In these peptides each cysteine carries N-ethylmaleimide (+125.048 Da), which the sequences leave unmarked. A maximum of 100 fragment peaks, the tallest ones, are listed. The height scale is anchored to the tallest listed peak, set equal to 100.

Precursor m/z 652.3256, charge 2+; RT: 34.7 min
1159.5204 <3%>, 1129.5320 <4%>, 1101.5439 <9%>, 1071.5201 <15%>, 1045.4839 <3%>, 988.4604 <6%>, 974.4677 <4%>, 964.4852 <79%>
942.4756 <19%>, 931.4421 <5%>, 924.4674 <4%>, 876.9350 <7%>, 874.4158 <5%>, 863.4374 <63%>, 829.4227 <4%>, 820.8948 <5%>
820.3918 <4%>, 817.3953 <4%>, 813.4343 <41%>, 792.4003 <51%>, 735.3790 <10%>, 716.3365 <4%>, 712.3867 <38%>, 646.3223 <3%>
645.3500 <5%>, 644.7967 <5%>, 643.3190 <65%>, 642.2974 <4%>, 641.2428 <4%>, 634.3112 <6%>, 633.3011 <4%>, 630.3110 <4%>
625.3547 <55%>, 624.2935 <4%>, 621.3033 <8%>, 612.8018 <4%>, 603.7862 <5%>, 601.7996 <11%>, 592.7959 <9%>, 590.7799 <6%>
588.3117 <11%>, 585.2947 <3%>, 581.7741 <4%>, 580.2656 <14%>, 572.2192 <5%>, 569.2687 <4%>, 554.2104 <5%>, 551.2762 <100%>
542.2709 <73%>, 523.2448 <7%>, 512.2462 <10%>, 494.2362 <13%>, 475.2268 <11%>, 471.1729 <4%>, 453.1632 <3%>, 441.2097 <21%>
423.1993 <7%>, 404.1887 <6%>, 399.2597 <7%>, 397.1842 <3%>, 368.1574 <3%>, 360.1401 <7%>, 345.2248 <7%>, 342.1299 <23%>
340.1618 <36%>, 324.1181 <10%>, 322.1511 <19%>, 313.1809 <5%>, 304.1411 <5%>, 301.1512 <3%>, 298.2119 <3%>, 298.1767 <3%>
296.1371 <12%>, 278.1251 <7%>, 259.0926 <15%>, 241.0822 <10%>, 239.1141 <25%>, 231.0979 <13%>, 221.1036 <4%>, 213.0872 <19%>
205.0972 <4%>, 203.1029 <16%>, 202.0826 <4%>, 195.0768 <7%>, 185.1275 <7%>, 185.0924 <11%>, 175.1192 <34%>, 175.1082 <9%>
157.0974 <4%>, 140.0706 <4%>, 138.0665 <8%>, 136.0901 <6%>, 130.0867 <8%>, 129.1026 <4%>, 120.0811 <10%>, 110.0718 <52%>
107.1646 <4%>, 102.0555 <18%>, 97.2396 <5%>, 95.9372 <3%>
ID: TTHTAGFLANDR (0.99)
Mods: none; Monoisotopic mass: 1302.6317 Da; Mass error: +3.8 ppm; Matched intensity: 59%; Backbone bonds with an ion: 10 of 11
Assigned peaks:
H immonium 110.07
F immonium 120.08
a2 175.11
y1 175.12
b2-H2O 185.09
int(LA) 185.13
b2 203.10
int(GF) 205.10
int(TH-H2O) 221.10
int(TH) 239.11
b3-H2O 322.15
b3 340.16
y3 404.19
b4-H2O 423.20
b4 441.21
y4 475.23
b5-H2O 494.24
b5 512.25
y10-H2O++ 542.27
y10++ 551.28
b6 569.27
y5 588.31
y11-H2O++ 592.80
y11++ 601.80
precursor-H2O++ 643.32
b7 716.34
y6 735.38
y7 792.40
b8 829.42
y8 863.44
y9 964.49
y10 1101.54
b11 1129.53

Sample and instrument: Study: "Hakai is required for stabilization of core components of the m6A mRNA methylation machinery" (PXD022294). The sample derives from Drosophila melanogaster. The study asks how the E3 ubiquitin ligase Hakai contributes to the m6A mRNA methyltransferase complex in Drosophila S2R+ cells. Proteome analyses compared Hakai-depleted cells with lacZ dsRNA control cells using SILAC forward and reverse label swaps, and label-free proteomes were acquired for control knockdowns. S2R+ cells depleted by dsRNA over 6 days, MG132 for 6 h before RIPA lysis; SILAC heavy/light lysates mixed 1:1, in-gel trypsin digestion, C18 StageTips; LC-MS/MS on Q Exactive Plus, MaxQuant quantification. Sample details: strain: S2R+; material: cells; silac mix: Hakai knockdown (heavy) vs lacZ control knockdown (light), forward. Proteins were subjected to digestion with trypsin. Peptides were fragmented with HCD and the spectra were recorded on Q Exactive Plus.